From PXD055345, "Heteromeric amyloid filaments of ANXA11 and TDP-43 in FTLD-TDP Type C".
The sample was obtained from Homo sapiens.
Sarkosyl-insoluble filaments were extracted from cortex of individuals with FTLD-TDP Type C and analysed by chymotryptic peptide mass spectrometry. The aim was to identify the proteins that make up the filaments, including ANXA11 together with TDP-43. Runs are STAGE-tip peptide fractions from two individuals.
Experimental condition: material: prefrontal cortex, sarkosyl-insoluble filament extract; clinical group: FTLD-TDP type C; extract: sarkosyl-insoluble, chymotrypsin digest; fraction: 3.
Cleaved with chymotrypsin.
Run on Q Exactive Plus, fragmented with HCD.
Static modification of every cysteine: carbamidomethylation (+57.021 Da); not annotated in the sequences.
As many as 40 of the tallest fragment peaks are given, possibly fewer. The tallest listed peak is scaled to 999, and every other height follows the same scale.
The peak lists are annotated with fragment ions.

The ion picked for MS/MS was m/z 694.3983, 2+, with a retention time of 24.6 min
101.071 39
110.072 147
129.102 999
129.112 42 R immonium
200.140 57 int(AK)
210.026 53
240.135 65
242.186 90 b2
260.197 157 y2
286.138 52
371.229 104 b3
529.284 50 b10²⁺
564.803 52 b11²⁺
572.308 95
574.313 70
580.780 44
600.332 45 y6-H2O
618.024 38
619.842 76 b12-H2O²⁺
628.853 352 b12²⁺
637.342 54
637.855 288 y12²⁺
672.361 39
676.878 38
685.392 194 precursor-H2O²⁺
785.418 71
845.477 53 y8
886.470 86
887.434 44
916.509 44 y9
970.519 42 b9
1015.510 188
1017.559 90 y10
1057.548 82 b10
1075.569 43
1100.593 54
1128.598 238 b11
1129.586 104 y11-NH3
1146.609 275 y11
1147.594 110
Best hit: LKETAAREASAKL
P(correct): 99%
Next best: none
Formula: C59H106N18O20
Intensity explained: 51%
Bonds covered: 9 of 12
Species: Homo sapiens
Precursor neutral mass: 1386.782 Da
Order not shown by the fragments: A6-A9